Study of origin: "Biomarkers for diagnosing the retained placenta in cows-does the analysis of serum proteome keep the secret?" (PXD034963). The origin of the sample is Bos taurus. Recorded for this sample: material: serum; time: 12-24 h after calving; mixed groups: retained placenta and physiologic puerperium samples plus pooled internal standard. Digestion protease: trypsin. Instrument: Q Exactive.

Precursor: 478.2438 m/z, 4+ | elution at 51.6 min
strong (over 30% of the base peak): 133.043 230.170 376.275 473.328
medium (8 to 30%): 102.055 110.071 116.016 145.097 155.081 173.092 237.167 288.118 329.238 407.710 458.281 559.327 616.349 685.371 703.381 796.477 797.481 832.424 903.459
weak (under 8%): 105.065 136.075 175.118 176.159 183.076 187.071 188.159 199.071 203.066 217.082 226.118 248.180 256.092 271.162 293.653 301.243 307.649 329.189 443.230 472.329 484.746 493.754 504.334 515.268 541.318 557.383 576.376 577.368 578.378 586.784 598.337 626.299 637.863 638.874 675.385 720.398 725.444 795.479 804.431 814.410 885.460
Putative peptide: (tmt)-VETGSEATADSC(cam)PK(tmt), probability 99%
Modified residues: a TMT 6/10/11-plex tag on the N-terminus, carbamidomethylation on C12 and a TMT 6/10/11-plex tag on K14
Chemical formula: C73[13C]8H134N18[15N]2O30S
Theoretical neutral mass: 1908.9505 Da
Matched intensity: 67%
Stretches of unproven order: T8-C12
Assigned peaks: 376.275 (y1) | 473.328 (y2) | 237.167 (y2^2) | 329.238 (b1) | 458.281 (b2) | 559.327 (b3) | 616.349 (b4) | 703.381 (b5) | 832.424 (b6) | 903.459 (b7) | 541.318 (b3-H2O) | 598.337 (b4-H2O) | 685.371 (b5-H2O) | 814.410 (b6-H2O) | 301.243 (a1) | 675.385 (a5) | 804.431 (a6) | 145.097 (int(AT-CO)) | 155.081 (int(AT-H2O)) | 173.092 (int(AT)) | 187.071 (int(AD)) | 199.071 (int(SE-H2O)) | 203.066 (int(DS)) | 217.082 (int(SE)) | 288.118 (int(ETG)) | 102.055 (immonium E) | 133.043 (immonium C(cam)) | 230.170 (cleaved tag)